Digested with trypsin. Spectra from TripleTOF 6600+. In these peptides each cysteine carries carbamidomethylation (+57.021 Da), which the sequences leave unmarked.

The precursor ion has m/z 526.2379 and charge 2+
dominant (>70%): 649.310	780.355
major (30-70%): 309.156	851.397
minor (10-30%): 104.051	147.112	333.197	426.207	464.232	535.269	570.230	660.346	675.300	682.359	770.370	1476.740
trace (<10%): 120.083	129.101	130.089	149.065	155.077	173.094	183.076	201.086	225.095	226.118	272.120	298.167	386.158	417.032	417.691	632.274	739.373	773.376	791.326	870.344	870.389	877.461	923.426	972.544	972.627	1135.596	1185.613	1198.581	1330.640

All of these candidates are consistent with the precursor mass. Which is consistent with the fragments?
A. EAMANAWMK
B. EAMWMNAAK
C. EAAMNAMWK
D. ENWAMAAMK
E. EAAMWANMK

Choice C (EAAMNAMWK). Number of matched b and y ions: 7 for A, 4 for B, 10 for C, 1 for D and 7 for E.

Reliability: 99%
Fragment annotation:
imm(M) 104.051
y1-H2O 129.101
y1-NH3 130.089
y1 147.112
a2 173.094
b2-H2O 183.076
b2 201.086
b3 272.120
y2 333.197
y7-NH3++ 417.691
y7++ 426.207
y3 464.232
y4 535.269
b6-H2O 570.230
y5-NH3 632.274
y5 649.310
y6 780.355
y7 851.397